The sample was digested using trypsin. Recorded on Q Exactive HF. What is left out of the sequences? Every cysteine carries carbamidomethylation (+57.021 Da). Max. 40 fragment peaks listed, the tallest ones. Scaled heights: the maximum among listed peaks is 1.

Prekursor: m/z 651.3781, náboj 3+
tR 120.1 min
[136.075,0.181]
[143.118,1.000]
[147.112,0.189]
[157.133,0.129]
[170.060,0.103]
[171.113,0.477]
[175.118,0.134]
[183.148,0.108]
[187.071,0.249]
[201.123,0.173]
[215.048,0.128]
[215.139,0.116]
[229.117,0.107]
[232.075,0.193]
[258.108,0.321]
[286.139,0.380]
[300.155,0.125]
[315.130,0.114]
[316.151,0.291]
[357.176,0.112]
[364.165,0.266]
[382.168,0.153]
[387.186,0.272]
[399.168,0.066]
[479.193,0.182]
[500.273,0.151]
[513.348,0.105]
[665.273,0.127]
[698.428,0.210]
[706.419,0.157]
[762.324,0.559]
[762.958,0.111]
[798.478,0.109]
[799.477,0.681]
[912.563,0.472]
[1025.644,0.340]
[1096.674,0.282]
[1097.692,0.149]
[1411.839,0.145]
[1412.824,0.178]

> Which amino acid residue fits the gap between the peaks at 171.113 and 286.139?
Taking the difference yields 115.026, in agreement with aspartate (D), residue mass 115.027.

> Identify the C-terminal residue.
Lysine (K).

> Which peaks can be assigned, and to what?
y1 147.112
y4 513.348
y6 698.428
y7 799.477
y8 912.563
y9 1025.644
y10 1096.674
y13++ 706.419
y14++ 762.958
y15++ 798.478
b2 171.113
b3 286.139
b4 357.176
a2 143.118
internal-DA 187.071
internal-IS 201.123
internal-IT 215.139
internal-LD 229.117
internal-DAA 258.108
internal-LDA 300.155
internal-ISD 316.151
internal-AISD 387.186

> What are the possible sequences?
1. GLDAAISDLALITGQRPIK (prob. 0.99)

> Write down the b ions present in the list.
b2, b3 and b4.

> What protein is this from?
Large ribosomal subunit protein uL5c (LOC100818896, I1N3U5), residues 109 to 127 (not unique: other genes encoding it, 2).

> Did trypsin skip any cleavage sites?
Zero.